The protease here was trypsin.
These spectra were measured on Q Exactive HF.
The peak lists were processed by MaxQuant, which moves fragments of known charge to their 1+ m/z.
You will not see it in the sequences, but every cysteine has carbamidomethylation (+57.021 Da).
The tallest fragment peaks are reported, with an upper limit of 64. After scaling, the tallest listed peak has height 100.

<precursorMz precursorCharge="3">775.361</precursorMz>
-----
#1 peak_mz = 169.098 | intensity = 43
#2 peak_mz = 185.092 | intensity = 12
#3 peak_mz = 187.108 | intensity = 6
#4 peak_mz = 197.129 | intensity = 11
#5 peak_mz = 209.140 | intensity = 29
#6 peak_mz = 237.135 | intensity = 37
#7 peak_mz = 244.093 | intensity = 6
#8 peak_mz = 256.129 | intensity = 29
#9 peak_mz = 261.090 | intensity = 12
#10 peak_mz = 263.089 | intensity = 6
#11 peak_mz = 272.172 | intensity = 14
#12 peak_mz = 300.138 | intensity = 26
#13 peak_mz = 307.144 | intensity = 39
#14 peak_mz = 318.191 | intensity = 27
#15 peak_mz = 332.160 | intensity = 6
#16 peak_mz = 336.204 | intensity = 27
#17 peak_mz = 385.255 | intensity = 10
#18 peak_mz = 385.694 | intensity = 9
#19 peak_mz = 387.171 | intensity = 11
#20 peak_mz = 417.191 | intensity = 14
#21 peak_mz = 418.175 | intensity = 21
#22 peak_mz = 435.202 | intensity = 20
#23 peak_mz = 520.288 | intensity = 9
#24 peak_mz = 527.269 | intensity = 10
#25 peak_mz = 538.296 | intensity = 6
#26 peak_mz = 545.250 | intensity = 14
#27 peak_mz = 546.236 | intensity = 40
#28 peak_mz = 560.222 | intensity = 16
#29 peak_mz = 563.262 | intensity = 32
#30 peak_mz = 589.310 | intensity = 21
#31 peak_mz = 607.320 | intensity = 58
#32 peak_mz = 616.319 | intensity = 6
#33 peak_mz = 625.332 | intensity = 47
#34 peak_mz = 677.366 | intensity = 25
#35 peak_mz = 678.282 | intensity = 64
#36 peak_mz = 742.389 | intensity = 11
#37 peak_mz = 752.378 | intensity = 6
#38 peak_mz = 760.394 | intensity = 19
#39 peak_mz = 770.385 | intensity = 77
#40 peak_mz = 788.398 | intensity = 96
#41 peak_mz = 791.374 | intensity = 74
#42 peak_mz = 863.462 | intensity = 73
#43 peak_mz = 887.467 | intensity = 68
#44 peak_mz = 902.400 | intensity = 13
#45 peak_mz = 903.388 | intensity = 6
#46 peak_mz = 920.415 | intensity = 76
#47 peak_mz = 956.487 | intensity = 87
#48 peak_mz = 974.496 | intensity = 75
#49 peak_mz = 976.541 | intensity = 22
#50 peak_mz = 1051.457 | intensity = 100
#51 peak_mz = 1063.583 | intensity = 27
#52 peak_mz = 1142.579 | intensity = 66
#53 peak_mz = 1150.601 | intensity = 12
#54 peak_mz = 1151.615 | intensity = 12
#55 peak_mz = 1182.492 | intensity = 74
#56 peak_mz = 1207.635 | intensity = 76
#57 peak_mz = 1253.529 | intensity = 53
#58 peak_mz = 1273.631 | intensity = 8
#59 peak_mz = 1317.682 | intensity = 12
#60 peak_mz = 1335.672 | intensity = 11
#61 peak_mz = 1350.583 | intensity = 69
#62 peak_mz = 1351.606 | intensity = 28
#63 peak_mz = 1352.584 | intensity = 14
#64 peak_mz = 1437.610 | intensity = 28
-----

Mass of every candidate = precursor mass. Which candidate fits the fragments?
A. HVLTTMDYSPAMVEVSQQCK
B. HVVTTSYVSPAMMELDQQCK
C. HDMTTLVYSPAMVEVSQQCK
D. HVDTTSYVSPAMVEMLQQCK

B, which is HVVTTSYVSPAMMELDQQCK. b and y ions with a match: 4 for A, 20 for B, 3 for C and 4 for D.

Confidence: secure
Explained peaks:
ion	m/z
int(PA)	169.10
int(SP)	185.09
int(VS)	187.11
a2	209.14
b2	237.14
int(DQ)	244.09
int(SPA)	256.13
int(ME)	261.09
int(MM)	263.09
int(PAM)	300.14
y2	307.14
b3-H2O	318.19
b3	336.20
b7-H2O++	385.69
int(SPAM)	387.17
y3-H2O	417.19
y3-NH3	418.18
y3	435.20
b5-H2O	520.29
b10-H2O++	527.27
b5	538.30
y4-H2O	545.25
y4-NH3	546.24
int(PAMME)	560.22
y4	563.26
b6-H2O	607.32
b6	625.33
y5	678.28
b7-H2O	770.39
b7	788.40
y6	791.37
b8	887.47
y7-H2O	902.40
y7-NH3	903.39
y7	920.42
b9-H2O	956.49
b9	974.50
y8	1051.46
b11	1142.58
y9	1182.49
y10	1253.53
b12	1273.63
y11	1350.58
y12	1437.61